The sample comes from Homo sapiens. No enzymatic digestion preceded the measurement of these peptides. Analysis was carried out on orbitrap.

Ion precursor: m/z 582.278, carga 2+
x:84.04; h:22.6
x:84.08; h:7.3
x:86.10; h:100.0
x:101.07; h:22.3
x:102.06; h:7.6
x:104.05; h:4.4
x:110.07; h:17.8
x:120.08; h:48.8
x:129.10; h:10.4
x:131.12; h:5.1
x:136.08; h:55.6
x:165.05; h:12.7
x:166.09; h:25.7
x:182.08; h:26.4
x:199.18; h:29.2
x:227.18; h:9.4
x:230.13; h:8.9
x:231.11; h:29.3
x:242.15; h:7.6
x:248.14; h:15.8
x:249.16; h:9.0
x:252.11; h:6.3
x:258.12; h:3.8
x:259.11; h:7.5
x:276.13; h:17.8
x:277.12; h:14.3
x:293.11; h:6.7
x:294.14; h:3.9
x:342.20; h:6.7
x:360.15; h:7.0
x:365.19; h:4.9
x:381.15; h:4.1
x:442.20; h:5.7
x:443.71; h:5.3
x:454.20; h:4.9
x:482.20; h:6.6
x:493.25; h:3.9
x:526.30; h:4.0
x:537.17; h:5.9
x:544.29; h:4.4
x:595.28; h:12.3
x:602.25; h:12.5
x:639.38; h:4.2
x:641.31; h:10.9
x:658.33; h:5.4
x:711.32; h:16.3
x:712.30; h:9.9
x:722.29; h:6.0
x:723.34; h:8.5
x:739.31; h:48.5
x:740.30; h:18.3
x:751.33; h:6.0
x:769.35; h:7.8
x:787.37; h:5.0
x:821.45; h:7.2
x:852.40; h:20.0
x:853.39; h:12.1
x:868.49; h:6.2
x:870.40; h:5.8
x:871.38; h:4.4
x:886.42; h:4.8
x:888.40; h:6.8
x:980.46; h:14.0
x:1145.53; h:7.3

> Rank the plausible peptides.
QFTENHLQF
Confidence: confident, 99%

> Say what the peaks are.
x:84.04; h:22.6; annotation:imm. E-H2O
x:84.08; h:7.3; annotation:?
x:86.10; h:100.0; annotation:imm. L/I
x:101.07; h:22.3; annotation:a1
x:102.06; h:7.6; annotation:imm. E
x:104.05; h:4.4; annotation:?
x:110.07; h:17.8; annotation:imm. H
x:120.08; h:48.8; annotation:imm. F
x:129.10; h:10.4; annotation:?
x:131.12; h:5.1; annotation:?
x:136.08; h:55.6; annotation:?
x:165.05; h:12.7; annotation:?
x:166.09; h:25.7; annotation:y1
x:182.08; h:26.4; annotation:?
x:199.18; h:29.2; annotation:?
x:227.18; h:9.4; annotation:?
x:230.13; h:8.9; annotation:?
x:231.11; h:29.3; annotation:?
x:242.15; h:7.6; annotation:LQ internal
x:248.14; h:15.8; annotation:a2
x:249.16; h:9.0; annotation:?
x:252.11; h:6.3; annotation:NH internal
x:258.12; h:3.8; annotation:b2-H2O
x:259.11; h:7.5; annotation:b2-NH3
x:276.13; h:17.8; annotation:b2
x:277.12; h:14.3; annotation:y2-NH3
x:293.11; h:6.7; annotation:?
x:294.14; h:3.9; annotation:y2
x:342.20; h:6.7; annotation:?
x:360.15; h:7.0; annotation:b3-NH3
x:365.19; h:4.9; annotation:NHL internal
x:381.15; h:4.1; annotation:ENH internal
x:442.20; h:5.7; annotation:?
x:443.71; h:5.3; annotation:?
x:454.20; h:4.9; annotation:?
x:482.20; h:6.6; annotation:TENH internal
x:493.25; h:3.9; annotation:NHLQ internal
x:526.30; h:4.0; annotation:?
x:537.17; h:5.9; annotation:?
x:544.29; h:4.4; annotation:y4
x:595.28; h:12.3; annotation:?
x:602.25; h:12.5; annotation:b5-H2O
x:639.38; h:4.2; annotation:?
x:641.31; h:10.9; annotation:y5-NH3
x:658.33; h:5.4; annotation:y5
x:711.32; h:16.3; annotation:?
x:712.30; h:9.9; annotation:?
x:722.29; h:6.0; annotation:?
x:723.34; h:8.5; annotation:?
x:739.31; h:48.5; annotation:b6-H2O
x:740.30; h:18.3; annotation:b6-NH3
x:751.33; h:6.0; annotation:?
x:769.35; h:7.8; annotation:y6-H2O
x:787.37; h:5.0; annotation:y6
x:821.45; h:7.2; annotation:?
x:852.40; h:20.0; annotation:b7-H2O
x:853.39; h:12.1; annotation:b7-NH3
x:868.49; h:6.2; annotation:?
x:870.40; h:5.8; annotation:b7
x:871.38; h:4.4; annotation:?
x:886.42; h:4.8; annotation:?
x:888.40; h:6.8; annotation:?
x:980.46; h:14.0; annotation:b8-H2O
x:1145.53; h:7.3; annotation:?

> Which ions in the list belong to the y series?
y1, y2, y4, y5 and y6.

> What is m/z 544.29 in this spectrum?
The m/z 544.29 peak is y4, meaning the last 4 residues (HLQF), charge 1+.